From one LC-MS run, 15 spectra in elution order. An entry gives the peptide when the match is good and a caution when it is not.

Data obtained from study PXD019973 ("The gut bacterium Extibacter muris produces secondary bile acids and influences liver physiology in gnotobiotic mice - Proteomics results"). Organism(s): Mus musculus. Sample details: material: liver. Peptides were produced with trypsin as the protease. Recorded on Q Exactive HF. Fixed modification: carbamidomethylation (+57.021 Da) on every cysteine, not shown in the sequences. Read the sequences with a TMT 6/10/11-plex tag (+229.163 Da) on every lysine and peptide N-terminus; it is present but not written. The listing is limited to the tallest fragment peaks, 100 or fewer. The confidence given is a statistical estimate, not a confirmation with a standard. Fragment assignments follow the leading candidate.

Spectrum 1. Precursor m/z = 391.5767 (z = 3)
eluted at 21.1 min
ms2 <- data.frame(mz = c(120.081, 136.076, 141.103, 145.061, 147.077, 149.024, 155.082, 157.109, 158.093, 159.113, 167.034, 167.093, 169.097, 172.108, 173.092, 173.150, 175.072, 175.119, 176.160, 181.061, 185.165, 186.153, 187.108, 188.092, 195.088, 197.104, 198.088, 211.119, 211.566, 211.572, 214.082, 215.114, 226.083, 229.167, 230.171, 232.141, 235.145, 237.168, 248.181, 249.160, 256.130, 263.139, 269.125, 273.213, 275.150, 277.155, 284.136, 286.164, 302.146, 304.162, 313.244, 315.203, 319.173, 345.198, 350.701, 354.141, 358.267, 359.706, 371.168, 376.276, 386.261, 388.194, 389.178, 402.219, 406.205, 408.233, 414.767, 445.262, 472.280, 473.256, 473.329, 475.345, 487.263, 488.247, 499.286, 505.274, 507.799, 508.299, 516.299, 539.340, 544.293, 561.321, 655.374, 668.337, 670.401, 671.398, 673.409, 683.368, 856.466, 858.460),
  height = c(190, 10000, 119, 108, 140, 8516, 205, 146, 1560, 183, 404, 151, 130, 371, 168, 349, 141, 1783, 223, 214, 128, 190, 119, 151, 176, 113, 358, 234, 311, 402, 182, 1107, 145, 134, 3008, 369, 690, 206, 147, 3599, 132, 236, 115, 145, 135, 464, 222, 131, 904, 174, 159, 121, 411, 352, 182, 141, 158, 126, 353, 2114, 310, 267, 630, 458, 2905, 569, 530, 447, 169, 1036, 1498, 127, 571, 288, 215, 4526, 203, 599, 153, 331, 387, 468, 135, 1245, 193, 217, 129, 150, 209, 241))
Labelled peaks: 376.28 (y1+ +K), 473.33 (y2+ +P), 237.17 (y2++), 414.77 (y6++), 345.20 (b1+ +D), 402.22 (b2+ +G), 473.26 (b3+ +A), 544.29 (b4+ +A), 350.70 (b5++ +R), 358.27 (y1-H2O+), 683.37 (b5-NH3+), 445.26 (a3+), 516.30 (a4+), 230.17 (tag ion)
Sequence: DGAARPK
How sure: 90%
PTMs: only the fixed ones; Molecular formula: C45[13C]8H91N13[15N]2O14; Calculated mass: 1171.7079 Da; Error: +0.3 ppm; Backbone bonds with an ion: 6 of 6; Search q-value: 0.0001; Protein's organism: Mus musculus

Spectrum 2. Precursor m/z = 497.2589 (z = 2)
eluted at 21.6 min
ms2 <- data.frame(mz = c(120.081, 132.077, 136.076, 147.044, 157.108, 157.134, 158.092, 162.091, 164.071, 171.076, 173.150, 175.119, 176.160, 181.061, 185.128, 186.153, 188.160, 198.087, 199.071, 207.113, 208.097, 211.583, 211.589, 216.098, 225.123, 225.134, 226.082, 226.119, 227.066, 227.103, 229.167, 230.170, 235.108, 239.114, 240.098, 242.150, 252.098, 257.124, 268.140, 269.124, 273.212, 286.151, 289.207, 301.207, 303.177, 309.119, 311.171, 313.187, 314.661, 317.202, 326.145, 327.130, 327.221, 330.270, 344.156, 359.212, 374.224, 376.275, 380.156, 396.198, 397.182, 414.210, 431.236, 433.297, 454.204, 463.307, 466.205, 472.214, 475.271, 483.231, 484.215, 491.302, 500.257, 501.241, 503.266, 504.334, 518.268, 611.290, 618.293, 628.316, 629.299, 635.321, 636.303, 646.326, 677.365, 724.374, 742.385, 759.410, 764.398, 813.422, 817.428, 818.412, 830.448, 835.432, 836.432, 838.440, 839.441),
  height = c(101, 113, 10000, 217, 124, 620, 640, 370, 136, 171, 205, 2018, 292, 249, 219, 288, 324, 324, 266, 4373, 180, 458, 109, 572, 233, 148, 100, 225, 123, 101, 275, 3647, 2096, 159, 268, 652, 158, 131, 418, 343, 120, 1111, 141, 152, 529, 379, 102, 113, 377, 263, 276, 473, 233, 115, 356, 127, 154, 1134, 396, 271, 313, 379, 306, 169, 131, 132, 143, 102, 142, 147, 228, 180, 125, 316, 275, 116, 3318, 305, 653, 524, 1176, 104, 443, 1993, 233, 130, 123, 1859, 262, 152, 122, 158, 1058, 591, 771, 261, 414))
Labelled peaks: none
Sequence: unidentified

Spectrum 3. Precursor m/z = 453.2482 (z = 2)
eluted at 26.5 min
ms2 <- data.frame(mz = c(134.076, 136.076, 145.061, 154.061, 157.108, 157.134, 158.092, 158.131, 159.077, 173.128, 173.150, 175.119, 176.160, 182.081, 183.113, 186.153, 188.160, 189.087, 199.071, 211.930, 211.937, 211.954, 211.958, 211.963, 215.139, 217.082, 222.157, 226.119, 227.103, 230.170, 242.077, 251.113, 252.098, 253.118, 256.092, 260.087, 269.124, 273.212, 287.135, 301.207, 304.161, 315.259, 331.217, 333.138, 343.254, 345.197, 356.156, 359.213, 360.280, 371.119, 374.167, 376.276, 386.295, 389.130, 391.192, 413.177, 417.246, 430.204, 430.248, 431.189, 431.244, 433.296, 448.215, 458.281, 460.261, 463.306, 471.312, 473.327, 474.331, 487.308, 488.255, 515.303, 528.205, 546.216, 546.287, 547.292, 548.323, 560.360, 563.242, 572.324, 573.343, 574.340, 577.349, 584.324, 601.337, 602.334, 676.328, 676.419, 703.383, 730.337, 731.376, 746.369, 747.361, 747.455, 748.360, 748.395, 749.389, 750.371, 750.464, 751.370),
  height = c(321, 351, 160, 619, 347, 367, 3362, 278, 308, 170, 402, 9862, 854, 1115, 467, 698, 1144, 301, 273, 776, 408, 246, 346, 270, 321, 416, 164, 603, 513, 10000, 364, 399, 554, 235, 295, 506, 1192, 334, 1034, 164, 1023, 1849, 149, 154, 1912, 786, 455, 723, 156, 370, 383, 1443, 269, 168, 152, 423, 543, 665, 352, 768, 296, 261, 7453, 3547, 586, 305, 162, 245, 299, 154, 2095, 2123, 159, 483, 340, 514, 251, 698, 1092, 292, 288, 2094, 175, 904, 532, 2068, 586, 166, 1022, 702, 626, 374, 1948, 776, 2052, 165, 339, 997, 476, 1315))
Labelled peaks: none
Sequence: unidentified

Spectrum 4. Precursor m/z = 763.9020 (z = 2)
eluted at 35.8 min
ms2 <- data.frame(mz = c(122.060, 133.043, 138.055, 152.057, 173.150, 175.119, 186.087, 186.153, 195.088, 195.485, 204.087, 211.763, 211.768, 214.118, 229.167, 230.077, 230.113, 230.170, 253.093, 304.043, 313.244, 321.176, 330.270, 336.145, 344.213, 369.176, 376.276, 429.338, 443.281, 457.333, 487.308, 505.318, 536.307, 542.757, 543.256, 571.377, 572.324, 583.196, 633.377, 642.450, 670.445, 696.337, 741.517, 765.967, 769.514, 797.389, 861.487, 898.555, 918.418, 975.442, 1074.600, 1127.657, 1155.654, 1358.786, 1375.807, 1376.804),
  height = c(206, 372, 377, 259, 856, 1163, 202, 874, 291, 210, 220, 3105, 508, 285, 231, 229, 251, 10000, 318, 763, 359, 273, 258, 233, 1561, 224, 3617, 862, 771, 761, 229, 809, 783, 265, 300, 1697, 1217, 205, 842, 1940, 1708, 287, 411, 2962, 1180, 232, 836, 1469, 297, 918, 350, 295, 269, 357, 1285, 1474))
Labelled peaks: none
Sequence: unknown

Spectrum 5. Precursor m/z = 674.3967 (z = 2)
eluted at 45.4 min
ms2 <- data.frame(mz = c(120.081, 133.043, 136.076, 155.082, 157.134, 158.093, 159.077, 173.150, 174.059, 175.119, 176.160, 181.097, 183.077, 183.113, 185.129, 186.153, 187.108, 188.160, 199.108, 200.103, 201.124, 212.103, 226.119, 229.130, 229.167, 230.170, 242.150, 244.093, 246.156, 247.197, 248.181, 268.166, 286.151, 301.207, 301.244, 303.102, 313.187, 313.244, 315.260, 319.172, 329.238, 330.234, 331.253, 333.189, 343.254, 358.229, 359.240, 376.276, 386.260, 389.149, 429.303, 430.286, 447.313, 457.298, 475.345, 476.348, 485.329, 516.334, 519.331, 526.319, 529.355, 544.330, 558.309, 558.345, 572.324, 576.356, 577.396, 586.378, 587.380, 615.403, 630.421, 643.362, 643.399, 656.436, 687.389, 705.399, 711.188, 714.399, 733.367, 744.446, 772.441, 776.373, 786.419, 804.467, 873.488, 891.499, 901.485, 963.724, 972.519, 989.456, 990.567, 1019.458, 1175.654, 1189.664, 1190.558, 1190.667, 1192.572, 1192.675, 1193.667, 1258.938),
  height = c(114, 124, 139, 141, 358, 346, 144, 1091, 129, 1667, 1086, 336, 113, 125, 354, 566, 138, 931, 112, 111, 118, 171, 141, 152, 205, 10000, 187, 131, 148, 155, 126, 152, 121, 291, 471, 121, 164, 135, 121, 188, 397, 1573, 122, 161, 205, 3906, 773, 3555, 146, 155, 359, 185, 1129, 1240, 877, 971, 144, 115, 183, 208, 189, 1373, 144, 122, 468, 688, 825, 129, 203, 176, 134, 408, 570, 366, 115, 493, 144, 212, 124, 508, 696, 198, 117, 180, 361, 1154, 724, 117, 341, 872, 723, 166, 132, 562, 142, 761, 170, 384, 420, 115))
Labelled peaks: 376.28 (y1+ +K), 447.31 (y2+ +A), 576.36 (y3+ +E), 705.40 (y4+ +E), 804.47 (y5+ +V), 891.50 (y6+ +S), 990.57 (y7+ +V), 358.23 (b1+ +Q), 457.30 (b2+ +V), 544.33 (b3+ +S), 643.40 (b4+ +V), 772.44 (b5+ +E), 901.49 (b6+ +E), 972.52 (b7+ +A), 430.29 (y2-NH3+), 558.35 (y3-H2O+), 687.39 (y4-H2O+), 873.49 (y6-H2O+), 526.32 (b3-H2O+), 330.23 (a1+), 429.30 (a2+), 516.33 (a3+), 615.40 (a4+), 744.45 (a5+), 230.17 (tag ion)
Sequence: QVSVEEAK
How sure: 99%
PTMs: only the fixed ones; Molecular formula: C53[13C]8H104N12[15N]2O19; Calculated mass: 1346.7811 Da; Error: -1.7 ppm; Backbone bonds with an ion: 7 of 7; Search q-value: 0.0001; Protein's organism: Mus musculus
Likely interfering peptide: VNEAACDIAR/2 at m/z 674.34, with 175.12 (y1+), 246.16 (y2+), 359.24 (y3+), 572.32 (b3+), 643.36 (b4+), 714.40 (b5+), 776.37 (y7+), 989.46 (b7+), 1019.46 (y9+)

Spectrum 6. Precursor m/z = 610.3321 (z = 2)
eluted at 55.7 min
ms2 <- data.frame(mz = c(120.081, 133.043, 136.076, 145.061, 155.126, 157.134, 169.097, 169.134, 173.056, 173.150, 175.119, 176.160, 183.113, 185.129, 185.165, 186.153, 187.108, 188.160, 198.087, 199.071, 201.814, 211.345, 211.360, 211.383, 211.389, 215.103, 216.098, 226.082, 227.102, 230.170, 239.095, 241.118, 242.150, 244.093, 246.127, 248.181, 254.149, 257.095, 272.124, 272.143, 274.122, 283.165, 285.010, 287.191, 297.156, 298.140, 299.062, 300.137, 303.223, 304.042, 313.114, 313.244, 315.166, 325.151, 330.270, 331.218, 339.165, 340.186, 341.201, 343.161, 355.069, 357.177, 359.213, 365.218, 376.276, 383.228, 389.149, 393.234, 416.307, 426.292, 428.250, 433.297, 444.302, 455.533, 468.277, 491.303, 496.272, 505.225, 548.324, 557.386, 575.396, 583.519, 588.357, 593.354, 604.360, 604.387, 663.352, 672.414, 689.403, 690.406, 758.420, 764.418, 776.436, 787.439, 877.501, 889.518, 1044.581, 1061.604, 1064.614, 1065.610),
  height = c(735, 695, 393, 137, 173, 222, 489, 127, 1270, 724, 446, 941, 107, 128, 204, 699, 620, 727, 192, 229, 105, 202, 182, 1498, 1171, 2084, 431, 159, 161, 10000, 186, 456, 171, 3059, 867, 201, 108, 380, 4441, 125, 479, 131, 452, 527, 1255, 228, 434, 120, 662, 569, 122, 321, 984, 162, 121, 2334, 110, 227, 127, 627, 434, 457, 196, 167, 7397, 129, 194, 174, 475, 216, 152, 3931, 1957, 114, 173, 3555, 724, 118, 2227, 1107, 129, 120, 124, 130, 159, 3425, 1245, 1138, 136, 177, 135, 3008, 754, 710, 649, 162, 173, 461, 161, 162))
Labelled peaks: none
Sequence: no peptide assigned

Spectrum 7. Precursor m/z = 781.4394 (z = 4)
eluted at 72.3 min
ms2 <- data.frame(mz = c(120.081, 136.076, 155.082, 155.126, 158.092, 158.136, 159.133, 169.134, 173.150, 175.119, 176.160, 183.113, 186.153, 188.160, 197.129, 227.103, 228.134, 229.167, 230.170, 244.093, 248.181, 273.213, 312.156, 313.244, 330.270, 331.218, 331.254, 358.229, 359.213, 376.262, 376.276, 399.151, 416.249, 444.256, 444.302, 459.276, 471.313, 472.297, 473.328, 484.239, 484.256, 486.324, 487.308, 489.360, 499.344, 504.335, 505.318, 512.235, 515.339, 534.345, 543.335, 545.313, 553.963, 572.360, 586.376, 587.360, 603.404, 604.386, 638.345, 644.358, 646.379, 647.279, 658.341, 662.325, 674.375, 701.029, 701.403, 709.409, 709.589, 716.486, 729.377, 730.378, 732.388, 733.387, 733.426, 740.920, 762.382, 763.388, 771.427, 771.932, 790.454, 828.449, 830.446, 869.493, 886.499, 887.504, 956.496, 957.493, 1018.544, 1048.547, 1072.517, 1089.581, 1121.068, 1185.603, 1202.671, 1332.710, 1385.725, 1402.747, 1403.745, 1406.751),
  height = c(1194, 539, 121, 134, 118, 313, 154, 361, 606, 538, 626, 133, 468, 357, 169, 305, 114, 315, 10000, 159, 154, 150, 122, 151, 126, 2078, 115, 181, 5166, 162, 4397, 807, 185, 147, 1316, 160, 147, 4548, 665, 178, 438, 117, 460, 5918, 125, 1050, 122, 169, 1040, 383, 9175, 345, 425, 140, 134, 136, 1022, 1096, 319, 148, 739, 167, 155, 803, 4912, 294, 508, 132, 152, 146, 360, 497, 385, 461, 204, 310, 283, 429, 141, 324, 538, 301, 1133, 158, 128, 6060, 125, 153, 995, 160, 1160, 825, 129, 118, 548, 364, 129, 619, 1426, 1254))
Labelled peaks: none
Sequence: none found

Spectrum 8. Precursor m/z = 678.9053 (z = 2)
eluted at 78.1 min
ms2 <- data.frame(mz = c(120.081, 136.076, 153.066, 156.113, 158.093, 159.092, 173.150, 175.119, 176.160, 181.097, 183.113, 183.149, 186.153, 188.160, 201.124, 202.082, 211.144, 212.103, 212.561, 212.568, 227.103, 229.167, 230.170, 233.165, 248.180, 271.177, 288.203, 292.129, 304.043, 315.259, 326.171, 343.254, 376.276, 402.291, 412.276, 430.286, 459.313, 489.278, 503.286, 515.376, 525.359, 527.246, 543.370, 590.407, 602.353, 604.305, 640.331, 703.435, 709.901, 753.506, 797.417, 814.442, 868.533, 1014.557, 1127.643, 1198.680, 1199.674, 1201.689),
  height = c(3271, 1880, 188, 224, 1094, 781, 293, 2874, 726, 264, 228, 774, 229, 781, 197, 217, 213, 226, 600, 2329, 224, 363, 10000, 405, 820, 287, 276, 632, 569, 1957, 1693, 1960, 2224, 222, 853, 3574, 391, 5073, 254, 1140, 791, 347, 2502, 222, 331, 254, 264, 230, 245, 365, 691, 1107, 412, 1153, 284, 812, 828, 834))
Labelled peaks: 175.12 (y1+ +R), 288.20 (y2+ +L), 489.28 (y4+ +SN), 604.31 (y5+ +D), 814.44 (y7+ +PL), 1014.56 (y9+ +SI), 343.25 (b1+ +I), 430.29 (b2+ +S), 543.37 (b3+ +I), 753.51 (b5+ +PL), 868.53 (b6+ +D), 158.09 (y1-NH3+), 271.18 (y2-NH3+), 797.42 (y7-NH3+), 412.28 (b2-H2O+), 525.36 (b3-H2O+), 315.26 (a1+), 402.29 (a2+), 515.38 (a3+), 183.11 (int. SI-H2O), 183.15 (int. IP-CO), 201.12 (int. SI), 202.08 (int. SN), 211.14 (int. IP), 326.17 (int. PLD), 527.25 (int. PLDSN), 640.33 (int. PLDSNL), 230.17 (tag ion)
Sequence: ISIPLDSNLR
How sure: 99%
PTMs: only the fixed ones; Molecular formula: C57[13C]4H106N15[15N]O18; Calculated mass: 1355.7976 Da; Error: -1.1 ppm; Backbone bonds with an ion: 7 of 9; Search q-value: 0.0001

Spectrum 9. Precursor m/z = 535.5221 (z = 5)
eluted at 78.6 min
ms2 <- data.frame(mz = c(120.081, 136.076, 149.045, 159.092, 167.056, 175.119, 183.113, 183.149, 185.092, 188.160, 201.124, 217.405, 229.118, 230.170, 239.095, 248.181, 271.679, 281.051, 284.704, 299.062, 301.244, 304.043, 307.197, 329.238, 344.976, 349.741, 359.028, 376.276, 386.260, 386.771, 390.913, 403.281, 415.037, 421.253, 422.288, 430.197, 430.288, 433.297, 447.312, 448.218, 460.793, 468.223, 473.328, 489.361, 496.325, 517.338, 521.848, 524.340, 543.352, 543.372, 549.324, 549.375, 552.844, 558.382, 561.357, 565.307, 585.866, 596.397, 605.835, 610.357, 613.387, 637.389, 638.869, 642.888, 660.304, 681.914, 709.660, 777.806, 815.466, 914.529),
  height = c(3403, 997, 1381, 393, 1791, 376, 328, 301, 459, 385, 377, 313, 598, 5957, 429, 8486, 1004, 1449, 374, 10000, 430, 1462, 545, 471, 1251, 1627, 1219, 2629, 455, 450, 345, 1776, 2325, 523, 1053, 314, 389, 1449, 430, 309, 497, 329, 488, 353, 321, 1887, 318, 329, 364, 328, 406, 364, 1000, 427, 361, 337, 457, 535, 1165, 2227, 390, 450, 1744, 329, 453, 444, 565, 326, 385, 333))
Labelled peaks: none
Sequence: unknown

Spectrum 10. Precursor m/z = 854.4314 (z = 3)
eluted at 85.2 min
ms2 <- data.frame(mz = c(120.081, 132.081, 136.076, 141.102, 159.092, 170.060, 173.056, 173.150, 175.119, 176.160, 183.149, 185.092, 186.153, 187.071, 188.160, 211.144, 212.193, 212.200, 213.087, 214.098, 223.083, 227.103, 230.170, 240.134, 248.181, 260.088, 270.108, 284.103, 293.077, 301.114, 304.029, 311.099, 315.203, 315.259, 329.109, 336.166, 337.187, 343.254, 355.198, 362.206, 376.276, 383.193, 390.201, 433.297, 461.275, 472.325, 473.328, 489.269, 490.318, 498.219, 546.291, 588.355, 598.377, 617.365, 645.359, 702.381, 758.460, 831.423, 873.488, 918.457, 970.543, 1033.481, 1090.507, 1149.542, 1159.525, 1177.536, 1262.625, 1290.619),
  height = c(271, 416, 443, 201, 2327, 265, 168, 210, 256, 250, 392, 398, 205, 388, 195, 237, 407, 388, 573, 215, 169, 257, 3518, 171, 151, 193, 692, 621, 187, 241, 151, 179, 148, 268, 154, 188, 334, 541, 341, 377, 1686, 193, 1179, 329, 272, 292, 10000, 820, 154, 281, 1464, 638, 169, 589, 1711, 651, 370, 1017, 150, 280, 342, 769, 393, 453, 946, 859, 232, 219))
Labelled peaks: none
Sequence: no confident match
Several fragments fit a peptide of similar m/z: CVGVGESDGSIWNPDGIDPK/3 at m/z 854.10, with 376.28 (y1+), 473.33 (y2+), 489.27 (b2+), 546.29 (b3+), 588.36 (y3+), 645.36 (b4+), 702.38 (b5+), 758.46 (y5+), 831.42 (b6+), 873.49 (y6+), 918.46 (b7+), 970.54 (y7+), 1033.48 (b8+), 1090.51 (b9+), 1177.54 (b10+), 1290.62 (b11+)

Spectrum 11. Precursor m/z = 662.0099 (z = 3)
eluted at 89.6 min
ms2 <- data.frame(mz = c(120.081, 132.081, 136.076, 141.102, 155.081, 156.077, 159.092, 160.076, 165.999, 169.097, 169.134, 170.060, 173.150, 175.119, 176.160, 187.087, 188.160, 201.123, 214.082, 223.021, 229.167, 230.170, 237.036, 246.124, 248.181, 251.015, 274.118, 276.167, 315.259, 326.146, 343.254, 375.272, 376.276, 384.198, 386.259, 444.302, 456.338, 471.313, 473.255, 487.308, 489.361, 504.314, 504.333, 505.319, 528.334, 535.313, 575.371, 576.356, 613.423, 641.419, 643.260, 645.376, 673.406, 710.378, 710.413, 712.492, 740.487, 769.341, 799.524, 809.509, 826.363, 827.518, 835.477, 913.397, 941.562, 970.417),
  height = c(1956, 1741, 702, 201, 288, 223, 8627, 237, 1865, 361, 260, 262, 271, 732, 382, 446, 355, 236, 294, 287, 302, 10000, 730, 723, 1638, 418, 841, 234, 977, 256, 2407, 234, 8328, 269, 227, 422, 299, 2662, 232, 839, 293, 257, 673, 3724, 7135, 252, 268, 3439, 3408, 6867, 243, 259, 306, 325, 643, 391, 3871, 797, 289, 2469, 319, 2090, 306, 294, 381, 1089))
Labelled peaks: none
Sequence: no confident match

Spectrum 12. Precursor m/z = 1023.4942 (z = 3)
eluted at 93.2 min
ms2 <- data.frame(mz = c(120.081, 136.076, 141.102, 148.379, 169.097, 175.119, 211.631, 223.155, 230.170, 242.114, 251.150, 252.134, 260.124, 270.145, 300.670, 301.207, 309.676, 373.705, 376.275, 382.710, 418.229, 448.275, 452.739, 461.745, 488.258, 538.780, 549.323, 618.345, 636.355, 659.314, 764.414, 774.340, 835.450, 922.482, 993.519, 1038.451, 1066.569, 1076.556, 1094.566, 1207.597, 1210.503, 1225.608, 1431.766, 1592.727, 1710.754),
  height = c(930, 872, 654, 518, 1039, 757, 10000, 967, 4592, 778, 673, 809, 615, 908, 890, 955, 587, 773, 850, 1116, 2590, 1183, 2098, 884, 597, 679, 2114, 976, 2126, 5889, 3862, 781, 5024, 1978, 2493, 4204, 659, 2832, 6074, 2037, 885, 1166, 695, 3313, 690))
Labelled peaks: none
Sequence: no reliable match

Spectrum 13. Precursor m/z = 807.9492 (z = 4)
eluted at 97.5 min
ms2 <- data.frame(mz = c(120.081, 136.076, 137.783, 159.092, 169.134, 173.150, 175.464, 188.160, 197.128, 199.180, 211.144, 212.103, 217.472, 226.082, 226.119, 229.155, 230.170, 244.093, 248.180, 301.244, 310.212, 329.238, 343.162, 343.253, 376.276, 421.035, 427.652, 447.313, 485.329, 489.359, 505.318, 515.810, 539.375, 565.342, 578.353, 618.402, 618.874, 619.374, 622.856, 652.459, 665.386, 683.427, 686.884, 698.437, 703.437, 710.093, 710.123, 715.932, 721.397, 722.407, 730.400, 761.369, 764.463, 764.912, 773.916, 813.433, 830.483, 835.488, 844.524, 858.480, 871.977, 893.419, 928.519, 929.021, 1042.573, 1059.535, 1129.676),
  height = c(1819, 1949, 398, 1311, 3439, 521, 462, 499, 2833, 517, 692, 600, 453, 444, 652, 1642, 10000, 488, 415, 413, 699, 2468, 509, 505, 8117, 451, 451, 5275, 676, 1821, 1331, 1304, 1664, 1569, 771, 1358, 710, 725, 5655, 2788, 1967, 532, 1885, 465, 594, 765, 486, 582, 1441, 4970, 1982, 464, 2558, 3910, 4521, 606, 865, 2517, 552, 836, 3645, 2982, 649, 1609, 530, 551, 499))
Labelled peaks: 376.28 (y1+ +K), 447.31 (y2+ +A), 578.35 (y3+ +M), 665.39 (y4+ +S), 722.41 (y5+ +G), 835.49 (y6+ +L), 929.02 (y16++), 844.52 (b3+ +EKQ), 515.81 (b4++ +W), 1129.68 (b5+ +V), 565.34 (b5++), 622.86 (b6++ +D), 686.88 (b7++ +Q), 730.40 (b8++ +S), 773.92 (b9++ +S), 871.98 (b11++ +PV), 928.52 (b12++ +L), 1042.57 (b14++ +LD), 721.40 (b8-H2O++), 764.91 (b9-H2O++), 813.43 (b10-H2O++), 169.13 (int. PV-CO), 197.13 (int. PV), 212.10 (int. NP), 244.09 (int. DQ), 310.21 (int. PVL), 343.16 (int. VDQ), 159.09 (imm(W)), 230.17 (tag ion)
Sequence: EKQWVDQSSPVLLDNPVLGSMAK
How sure: 90%
PTMs: only the fixed ones; Molecular formula: C136[13C]12H241N32[15N]3O42S; Calculated mass: 3227.7833 Da; Error: -4.8 ppm; Backbone bonds with an ion: 16 of 22; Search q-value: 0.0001; Protein's organism: Mus musculus

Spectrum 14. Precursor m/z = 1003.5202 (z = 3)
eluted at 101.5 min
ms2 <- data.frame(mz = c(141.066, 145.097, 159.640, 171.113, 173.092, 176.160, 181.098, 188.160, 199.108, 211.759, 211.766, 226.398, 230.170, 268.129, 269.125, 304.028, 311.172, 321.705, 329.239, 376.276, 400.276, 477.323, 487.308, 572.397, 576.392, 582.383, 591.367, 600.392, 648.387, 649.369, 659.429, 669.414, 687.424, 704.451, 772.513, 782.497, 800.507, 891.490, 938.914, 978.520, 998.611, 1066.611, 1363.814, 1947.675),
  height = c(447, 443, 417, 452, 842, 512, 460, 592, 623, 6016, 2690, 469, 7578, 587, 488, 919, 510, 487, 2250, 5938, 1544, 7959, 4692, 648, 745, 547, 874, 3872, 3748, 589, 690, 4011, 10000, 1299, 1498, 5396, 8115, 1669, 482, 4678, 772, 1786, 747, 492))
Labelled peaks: none
Sequence: not identified

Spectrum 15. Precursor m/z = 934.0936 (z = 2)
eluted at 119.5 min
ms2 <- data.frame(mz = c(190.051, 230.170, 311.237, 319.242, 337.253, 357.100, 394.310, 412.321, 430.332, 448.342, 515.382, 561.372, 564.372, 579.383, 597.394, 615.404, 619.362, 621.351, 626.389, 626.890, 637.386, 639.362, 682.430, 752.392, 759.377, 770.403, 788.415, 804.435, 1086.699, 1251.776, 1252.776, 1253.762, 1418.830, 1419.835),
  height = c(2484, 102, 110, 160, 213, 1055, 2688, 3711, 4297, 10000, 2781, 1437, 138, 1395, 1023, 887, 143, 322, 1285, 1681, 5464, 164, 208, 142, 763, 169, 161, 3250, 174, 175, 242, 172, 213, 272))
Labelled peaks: none
Sequence: none found